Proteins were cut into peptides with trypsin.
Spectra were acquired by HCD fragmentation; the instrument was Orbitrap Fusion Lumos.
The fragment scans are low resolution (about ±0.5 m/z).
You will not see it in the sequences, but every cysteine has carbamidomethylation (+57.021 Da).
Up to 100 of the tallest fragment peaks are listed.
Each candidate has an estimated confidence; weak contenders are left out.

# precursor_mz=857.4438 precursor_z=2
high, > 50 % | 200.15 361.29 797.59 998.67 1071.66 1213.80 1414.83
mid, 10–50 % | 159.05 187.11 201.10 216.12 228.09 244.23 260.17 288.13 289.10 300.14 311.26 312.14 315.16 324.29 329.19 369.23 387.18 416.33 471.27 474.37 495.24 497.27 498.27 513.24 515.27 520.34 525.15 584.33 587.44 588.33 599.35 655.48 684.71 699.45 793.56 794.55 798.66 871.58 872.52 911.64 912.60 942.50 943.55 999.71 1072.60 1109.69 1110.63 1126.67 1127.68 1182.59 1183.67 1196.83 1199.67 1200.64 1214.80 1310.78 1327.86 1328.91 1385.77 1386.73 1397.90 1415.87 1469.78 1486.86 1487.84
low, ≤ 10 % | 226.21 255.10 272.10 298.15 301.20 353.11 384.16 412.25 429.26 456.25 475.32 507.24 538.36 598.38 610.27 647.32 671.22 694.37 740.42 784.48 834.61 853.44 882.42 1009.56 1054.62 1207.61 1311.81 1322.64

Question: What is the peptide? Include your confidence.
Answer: NITWQEASEALGGLPK
Posterior probability: 99%

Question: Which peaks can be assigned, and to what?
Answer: W immonium at 159.05; a2 at 200.15; y2-18 at 226.21; b2 at 228.09; y2 at 244.23; b3-18 at 311.26; b3 at 329.19; y5 at 471.27; b4-18 at 497.27; b4 at 515.27; y6 at 584.33; y7 at 655.48; y8 at 784.48; y9 at 871.58; y9 isotope at 872.52; y10 at 942.50; y10 isotope at 943.55; y11-17 at 1054.62; y11 at 1071.66; y11 isotope at 1072.60; y12 at 1199.67; y12 isotope at 1200.64; y13 at 1385.77; y13 isotope at 1386.73; y14-17 at 1469.78; y14 at 1486.86; y14 isotope at 1487.84

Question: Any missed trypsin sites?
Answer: None.